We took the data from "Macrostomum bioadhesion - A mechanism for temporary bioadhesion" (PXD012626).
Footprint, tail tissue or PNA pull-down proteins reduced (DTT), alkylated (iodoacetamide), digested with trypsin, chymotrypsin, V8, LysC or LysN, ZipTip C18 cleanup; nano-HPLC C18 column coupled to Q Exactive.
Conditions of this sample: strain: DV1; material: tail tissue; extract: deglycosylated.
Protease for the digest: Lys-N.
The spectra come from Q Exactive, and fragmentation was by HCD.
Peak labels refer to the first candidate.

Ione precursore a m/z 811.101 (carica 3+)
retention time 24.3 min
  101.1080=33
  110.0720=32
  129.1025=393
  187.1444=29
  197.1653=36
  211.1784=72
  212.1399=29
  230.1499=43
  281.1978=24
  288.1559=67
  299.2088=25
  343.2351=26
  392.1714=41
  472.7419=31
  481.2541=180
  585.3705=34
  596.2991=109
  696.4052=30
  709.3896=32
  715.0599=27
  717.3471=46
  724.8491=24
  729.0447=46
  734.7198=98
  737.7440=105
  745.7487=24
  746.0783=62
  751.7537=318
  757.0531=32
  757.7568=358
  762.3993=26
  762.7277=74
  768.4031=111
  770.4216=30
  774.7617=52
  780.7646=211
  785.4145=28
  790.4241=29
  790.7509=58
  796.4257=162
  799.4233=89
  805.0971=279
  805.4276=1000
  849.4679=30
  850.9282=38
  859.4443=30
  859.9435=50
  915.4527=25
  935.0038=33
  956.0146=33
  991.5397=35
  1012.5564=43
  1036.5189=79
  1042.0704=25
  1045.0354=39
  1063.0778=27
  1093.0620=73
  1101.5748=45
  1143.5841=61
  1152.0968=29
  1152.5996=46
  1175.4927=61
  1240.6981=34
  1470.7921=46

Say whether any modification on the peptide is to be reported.
Yep: carbamidomethylation on C21.

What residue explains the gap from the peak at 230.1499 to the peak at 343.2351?
The observed gap, 113.0852, agrees with the residue mass of leucine or isoleucine (L/I), 113.0841.

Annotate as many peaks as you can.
{"y3": 392.17, "y8++": 481.25, "y10++": 596.30, "y12++": 724.85, "y14++": 859.44, "y18++": 1045.04, "y19++": 1101.57, "y19+++": 734.72, "y20++": 1152.10, "y20+++": 768.40, "b2": 230.15, "b3": 343.24, "b6": 585.37, "b11": 1240.70, "b13": 1470.79, "b15++": 849.47, "y6-NH3": 717.35, "y8-NH3++": 472.74, "y14-NH3++": 850.93, "y15-NH3++": 915.45, "y18-NH3++": 1036.52, "y19-NH3++": 1093.06, "y20-NH3++": 1143.58, "b2-H2O": 212.14, "b7-H2O": 696.41, "a1": 101.11, "prec-H2O+++": 805.10, "prec-NH3+++": 805.43, "y14++ isotope": 859.94, "y20++ isotope": 1152.60}

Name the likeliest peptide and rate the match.
KTLGGKEIRQETENISVRGRC[Carbamidomethyl]
Posterior probability: 0.99